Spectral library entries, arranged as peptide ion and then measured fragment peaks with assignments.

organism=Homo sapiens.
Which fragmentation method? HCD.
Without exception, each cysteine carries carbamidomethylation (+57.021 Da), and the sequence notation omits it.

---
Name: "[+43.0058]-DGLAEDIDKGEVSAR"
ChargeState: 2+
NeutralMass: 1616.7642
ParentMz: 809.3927
peakList:
  112.051: 22
  122.563: 3
  136.062: 50
  149.801: 3
  150.176: 3
  152.057: 67
  153.040: 4
  173.054: 5
  173.092: 4
  175.119: 7  # y1
  175.673: 3
  176.056: 4
  209.078: 5
  216.062: 16  # b2
  283.141: 4
  284.123: 3
  286.142: 5  # GEV internal
  301.150: 16  # a3
  306.049: 7
  312.050: 22
  312.119: 7
  316.113: 5  # AED internal
  329.147: 47  # b3
  330.060: 5
  333.187: 6  # y3
  400.182: 14  # b4
  421.404: 3
  432.257: 8  # y4
  486.219: 5
  507.169: 4
  545.280: 15  # y10++
  561.298: 5  # y5
  600.797: 4  # y11-H2O++
  609.802: 17  # y11++
  618.322: 33  # y6
  645.320: 42  # y12++
  701.863: 6  # y13++
  730.372: 65  # y14++
  734.571: 7
  746.414: 32  # y7
  766.395: 5
  778.876: 6
  787.887: 100
  800.876: 63  # precursor-NH3++
  861.448: 39  # y8
  974.534: 24  # y9
  1077.410: 5
  1089.555: 29  # y10
  1200.569: 4
  1218.584: 34  # y11
  1289.633: 45  # y12
ID confidence: confident